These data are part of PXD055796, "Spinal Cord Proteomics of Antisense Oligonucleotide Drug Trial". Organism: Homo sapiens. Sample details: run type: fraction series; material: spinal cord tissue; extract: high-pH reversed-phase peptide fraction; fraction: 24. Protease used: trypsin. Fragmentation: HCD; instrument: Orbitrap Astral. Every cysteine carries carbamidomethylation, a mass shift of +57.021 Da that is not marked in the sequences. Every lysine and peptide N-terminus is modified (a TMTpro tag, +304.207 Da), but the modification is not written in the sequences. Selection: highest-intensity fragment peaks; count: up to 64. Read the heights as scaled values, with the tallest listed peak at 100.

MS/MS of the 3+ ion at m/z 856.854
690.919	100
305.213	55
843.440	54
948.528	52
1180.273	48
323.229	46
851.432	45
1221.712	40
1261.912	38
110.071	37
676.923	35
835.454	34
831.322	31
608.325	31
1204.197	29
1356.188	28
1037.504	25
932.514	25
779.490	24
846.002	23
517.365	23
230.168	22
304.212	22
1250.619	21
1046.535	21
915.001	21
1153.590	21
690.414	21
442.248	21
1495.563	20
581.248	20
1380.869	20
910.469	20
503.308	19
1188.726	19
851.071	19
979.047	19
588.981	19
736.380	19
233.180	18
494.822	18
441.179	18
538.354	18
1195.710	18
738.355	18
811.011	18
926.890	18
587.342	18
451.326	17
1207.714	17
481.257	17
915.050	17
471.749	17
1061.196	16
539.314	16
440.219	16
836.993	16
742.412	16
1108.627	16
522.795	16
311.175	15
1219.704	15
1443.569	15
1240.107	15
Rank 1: STDQVIKPVNVGALSK (confident, 99%)
Theoretical neutral mass: 2567.5468 Da
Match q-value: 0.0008
Source protein: Protein-tyrosine sulfotransferase 1 (TPST1, O60507)
Location: 286-301
Taxon: Homo sapiens
Measured neutral mass: 2567.540 Da
Residues the ladder does not order: S1-D3, P8-N10, G12-L14
Ions assigned:
- b7++, 690.919
- cleaved tag, 305.213
- b6, 948.528
- b5, 835.454
- b3, 608.325
- y5, 779.490
- b10++, 846.002
- y9, 1188.726
- b4, 736.380
- y2, 538.354
- y10++, 811.011
- y1, 451.326
- b12-H2O++, 915.050
- b10-H2O++, 836.993